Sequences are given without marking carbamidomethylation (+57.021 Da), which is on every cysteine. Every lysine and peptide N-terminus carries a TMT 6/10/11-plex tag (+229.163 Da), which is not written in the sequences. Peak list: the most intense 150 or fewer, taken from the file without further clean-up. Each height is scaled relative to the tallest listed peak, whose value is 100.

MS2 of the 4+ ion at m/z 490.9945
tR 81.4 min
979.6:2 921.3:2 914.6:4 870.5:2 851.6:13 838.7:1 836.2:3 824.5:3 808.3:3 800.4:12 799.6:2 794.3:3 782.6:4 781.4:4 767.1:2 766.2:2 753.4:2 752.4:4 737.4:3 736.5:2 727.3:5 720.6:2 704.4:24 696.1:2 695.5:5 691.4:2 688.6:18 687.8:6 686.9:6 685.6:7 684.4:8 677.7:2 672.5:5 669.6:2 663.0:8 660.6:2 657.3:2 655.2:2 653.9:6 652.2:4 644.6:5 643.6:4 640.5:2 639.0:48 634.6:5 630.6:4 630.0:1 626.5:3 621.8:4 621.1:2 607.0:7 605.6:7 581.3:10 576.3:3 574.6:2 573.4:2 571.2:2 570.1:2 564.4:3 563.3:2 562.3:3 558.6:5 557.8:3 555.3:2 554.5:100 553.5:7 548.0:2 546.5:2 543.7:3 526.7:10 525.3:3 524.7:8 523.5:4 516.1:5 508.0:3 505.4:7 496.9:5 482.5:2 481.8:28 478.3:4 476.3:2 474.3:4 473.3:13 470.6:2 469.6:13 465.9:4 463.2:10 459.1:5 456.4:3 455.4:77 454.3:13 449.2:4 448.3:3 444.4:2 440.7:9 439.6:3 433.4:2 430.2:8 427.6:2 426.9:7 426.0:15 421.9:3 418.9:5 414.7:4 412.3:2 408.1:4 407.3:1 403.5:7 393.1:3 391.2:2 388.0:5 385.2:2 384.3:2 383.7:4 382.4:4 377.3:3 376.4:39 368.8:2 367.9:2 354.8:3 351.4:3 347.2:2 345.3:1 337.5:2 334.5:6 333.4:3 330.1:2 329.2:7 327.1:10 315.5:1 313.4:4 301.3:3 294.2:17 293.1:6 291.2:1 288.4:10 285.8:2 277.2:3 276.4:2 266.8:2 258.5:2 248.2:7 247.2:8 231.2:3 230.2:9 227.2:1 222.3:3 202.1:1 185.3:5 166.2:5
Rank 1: no confident match

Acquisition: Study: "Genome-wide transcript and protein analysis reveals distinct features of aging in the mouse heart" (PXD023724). Sampled organism(s): Mus musculus. The sample: strain: Diversity Outbred; material: heart; mixed in run: 10 mice of ages 6, 12 and 18 months, both sexes. Proteolysis: trypsin. Run on Orbitrap Fusion, fragmented with CID. Expect fragment mass errors of up to 0.5 m/z.